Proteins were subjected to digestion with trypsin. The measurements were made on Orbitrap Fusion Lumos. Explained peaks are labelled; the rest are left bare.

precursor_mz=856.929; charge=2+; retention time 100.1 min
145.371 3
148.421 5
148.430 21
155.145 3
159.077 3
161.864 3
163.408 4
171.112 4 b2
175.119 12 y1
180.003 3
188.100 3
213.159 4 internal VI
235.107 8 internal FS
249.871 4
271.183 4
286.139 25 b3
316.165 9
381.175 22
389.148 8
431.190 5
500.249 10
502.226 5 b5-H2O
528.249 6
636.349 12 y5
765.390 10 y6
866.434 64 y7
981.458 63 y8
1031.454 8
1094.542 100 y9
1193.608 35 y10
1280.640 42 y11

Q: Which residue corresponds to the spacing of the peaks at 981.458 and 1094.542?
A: Between the peaks lies a gap of 113.084, matching leucine or isoleucine (L/I), for which the residue mass is 113.084.

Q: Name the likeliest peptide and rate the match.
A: LGDFSVIDTEFSNIR
Confidence in the match: 0.99

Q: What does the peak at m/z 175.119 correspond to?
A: Ion: y1. m/z: 175.119. Corresponds to the last residue (R), charge 1+.

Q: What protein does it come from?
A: SHSP domain-containing protein (g.15390, A0A1B6FH32, Cuerna arida), residues 14 to 28.

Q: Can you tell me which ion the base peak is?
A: The ion at m/z 1094.542 is y9, corresponding to the last 9 residues (IDTEFSNIR), charge 1+.